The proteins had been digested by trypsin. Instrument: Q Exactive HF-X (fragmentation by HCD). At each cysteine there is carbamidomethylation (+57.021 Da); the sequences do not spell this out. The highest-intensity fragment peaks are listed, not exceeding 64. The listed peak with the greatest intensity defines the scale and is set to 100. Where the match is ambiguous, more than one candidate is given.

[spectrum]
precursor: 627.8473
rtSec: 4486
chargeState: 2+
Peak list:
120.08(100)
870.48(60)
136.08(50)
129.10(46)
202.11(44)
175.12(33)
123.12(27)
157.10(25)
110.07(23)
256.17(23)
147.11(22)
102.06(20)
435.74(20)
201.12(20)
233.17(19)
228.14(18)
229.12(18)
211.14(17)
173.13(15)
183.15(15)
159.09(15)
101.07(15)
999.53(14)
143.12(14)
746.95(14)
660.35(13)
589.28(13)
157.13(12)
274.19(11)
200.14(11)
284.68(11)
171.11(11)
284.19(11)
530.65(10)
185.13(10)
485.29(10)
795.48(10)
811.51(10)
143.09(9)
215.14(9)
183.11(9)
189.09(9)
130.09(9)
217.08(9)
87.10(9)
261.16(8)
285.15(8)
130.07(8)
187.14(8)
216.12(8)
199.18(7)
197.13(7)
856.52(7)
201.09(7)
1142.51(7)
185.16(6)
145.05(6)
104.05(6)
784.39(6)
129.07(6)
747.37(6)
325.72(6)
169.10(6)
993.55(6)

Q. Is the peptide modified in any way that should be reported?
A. Negative.

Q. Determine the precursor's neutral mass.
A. A neutral mass of 1253.680 Da follows from (m/z − 1.00728) × 2.

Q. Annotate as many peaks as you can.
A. 175.12 (y1 +R); 660.35 (y5); 870.48 (y7 +PI); 435.74 (y7(2+)); 999.53 (y8 +E); 157.10 (b2 +GV); 256.17 (b3 +V); 129.10 (a2); 102.06 (imm E); 159.09 (imm W)

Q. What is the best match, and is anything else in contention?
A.
- GVVEPIGEWLR (confident)

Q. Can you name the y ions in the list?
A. y1, y5, y7 and y8.

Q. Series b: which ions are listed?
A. b2 and b3.